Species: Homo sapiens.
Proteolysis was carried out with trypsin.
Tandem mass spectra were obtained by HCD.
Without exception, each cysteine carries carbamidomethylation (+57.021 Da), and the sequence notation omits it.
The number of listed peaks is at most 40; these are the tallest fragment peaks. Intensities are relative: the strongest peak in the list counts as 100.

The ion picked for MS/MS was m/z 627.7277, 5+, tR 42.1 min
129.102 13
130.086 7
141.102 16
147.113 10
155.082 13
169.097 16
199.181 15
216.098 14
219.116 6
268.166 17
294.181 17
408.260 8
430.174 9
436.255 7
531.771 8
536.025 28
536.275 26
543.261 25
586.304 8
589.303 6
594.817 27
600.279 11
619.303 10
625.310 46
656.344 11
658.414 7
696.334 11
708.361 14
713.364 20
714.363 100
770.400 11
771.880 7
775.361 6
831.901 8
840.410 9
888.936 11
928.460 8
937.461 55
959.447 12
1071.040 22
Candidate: VAPMSNLLPAPGLPPHGQQAKEDHTKDASK
Certainty: 90%
Close rivals: nothing close
Molecular formula: C136H220N40O43S
Calculated mass: 3133.5979 Da
Precursor error: +1.4 ppm
Explained intensity: 69%
Backbone bonds with an ion: 10 of 29
Neutral mass: 3133.602 Da
Order taken from the database: V1-P3, M4-N6, P9-A10, P11-L13, G17-S29
Matched peaks: y1-H2O 129.102 | y1-NH3 130.086 | int(AP-CO) 141.102 | y1 147.113 | int(PG) 155.082 | int(AP) 169.097 | b3 268.166 | int(PMSN) 430.174 | int(PAPGL) 436.255 | int(PMSNL) 543.261 | b6 600.279 | y17+++ 625.310 | int(PMSNLL) 656.344 | b7-NH3 696.334 | b7 713.364 | y20+++ 714.363 | y22+++ 770.400 | y14++ 771.880 | y15-NH3++ 831.901 | y15++ 840.410 | y16++ 888.936 | y17-H2O++ 928.460 | y17++ 937.461 | y20++ 1071.040